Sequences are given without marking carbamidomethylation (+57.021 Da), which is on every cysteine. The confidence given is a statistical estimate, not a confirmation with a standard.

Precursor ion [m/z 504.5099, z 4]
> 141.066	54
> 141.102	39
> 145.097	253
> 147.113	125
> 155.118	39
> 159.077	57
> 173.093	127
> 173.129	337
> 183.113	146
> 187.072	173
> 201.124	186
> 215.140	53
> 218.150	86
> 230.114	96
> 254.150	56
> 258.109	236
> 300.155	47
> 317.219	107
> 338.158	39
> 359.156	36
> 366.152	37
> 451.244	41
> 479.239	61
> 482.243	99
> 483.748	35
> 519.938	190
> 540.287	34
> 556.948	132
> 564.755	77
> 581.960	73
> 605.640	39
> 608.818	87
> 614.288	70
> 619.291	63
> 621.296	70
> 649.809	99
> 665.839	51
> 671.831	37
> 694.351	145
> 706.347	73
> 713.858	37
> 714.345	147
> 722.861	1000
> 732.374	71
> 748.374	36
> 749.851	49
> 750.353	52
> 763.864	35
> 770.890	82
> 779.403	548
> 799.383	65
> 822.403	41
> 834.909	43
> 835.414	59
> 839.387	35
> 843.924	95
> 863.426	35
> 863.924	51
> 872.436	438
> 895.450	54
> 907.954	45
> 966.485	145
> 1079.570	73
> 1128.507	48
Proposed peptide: VTAGELGGNHLAFRCDVAK
Assignment confidence: high
Modifications: only the fixed ones
Monoisotopic mass: 2014.0054 Da
Error: +2.5 ppm
Protein match: 3-oxoacyl-[acyl-carrier-protein] reductase (Cbr4, Q91VT4)
Taxon: Mus musculus
Observed mass: 2014.010 Da
Order not shown by the fragments: V1-T2, R14-D16
Assigned peaks: 145.097 int. TA-CO, 147.113 y1, 159.077 int. GE-CO, 173.093 int. TA, 173.129 a2, 183.113 b2-H2O, 187.072 int. GE, 201.124 b2, 218.150 y2, 230.114 int. TAG, 254.150 b3-H2O, 258.109 int. AGE, 300.155 int. GEL, 317.219 y3, 359.156 int. TAGE, 366.152 int. GGNH, 482.243 y13^3, 483.748 y8^2, 519.938 y14^3, 540.287 y9^2, 581.960 y16^3, 605.640 y17^3, 608.818 y10^2, 665.839 y11^2, 694.351 y12^2, 713.858 y13-H2O^2, 714.345 y13-NH3^2, 722.861 y13^2, 748.374 y6, 770.890 y14-NH3^2, 779.403 y14^2, 835.414 y15-NH3^2, 843.924 y15^2, 863.426 y16-H2O^2, 863.924 y16-NH3^2, 872.436 y16^2, 895.450 y7, 907.954 y17^2, 966.485 y8, 1079.570 y9

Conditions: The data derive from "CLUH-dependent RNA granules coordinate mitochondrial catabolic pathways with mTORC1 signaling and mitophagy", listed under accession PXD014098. The sample under study is from Mus musculus. Sample conditions: material: primary hepatocytes; genotype: liver-specific Cluh knockout. The digestion used trypsin. Fragment spectra were generated by HCD and measured on Q Exactive.